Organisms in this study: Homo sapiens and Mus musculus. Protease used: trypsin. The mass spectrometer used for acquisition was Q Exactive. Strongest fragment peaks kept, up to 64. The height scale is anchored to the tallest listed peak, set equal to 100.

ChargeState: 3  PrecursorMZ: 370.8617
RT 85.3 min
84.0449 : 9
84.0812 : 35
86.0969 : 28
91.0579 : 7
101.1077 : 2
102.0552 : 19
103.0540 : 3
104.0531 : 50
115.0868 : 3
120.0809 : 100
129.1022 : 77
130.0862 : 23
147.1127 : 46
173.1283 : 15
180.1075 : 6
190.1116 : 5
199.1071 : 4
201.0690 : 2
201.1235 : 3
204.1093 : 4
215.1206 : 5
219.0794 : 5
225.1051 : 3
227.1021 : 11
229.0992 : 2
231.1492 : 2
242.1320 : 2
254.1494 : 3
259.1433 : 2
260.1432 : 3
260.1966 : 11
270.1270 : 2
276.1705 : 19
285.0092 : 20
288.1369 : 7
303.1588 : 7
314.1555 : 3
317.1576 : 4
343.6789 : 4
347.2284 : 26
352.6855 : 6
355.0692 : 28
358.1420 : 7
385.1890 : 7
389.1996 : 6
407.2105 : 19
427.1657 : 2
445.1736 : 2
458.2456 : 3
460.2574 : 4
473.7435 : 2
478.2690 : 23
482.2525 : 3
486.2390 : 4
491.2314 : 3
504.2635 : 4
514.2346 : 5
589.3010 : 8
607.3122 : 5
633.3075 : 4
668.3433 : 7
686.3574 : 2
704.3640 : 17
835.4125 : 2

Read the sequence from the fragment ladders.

Charge 3+ and m/z 370.8617 put the neutral mass of the precursor at 1109.563 Da.

Stepping through the y ions from the C-terminus, beginning from water plus a proton (19.018):
y1 147.1127: +128.0949 = K
y2 260.1966: +113.0839 = L/I
y3 347.2284: +87.0318 = S
y4 478.2690: +131.0406 = M
y5 607.3122: +129.0432 = E
y6 704.3640: +97.0518 = P
y7 835.4125: +131.0485 = M
From the final y ion to the full peptide (MH+): 275.16 = possibly F + K (order not shown)

The b-ion series, read from the N-terminus, with a start of 1.007 (one proton):
b2 276.1705: +275.1632 = possibly F + K (order not shown)
b3 407.2105: +131.0400 = M
b4 504.2635: +97.0530 = P
b5 633.3075: +129.0440 = E

Putting the steps together: [275.1632 Da]MPEMSLK. This is not a full sequence. Leu and Ile weigh the same, so both are written L.

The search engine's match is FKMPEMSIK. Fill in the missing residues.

FK weighs 275.163, for the gap of 275.1632.
The peptide's calculated mass is 1109.561 Da.

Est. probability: 99%
Fragment annotation:
- imm. F, 120.0809
- y_1-H2O, 129.1022
- imm. M, 104.0531
- y_1, 147.1127
- imm. K-NH3, 84.0812
- imm. L/I, 86.0969
- y_3, 347.2284
- y_1-NH3, 130.0862
- y_4, 478.2690
- b_2, 276.1705
- imm. E, 102.0552
- b_3, 407.2105
- y_6, 704.3640
- int SI-CO, 173.1283
- y_2, 260.1966
- int PE, 227.1021
- imm. E-H2O, 84.0449
- y_5-H2O, 589.3010
- int MPE, 358.1420
- b_3-H2O, 389.1996
- y_6 2+, 352.6855
- y_5, 607.3122
- int MS, 219.0794
- b_5, 633.3075
- b_4, 504.2635
- b_3 2+, 204.1093
- int KMPE, 486.2390
- int PE-CO, 199.1071
- y_4-H2O, 460.2574
- b_5 2+, 317.1576
- y_6-H2O 2+, 343.6789
- y_8 2+, 482.2525
- int KM, 260.1432
- int SI, 201.1235
- int MP, 229.0992
- y_7, 835.4125
- y_8-NH3 2+, 473.7435
- y_6-H2O, 686.3574
- int MS-H2O, 201.0690
- imm. K, 101.1077
- b_2-NH3, 259.1433
- int PEMS, 445.1736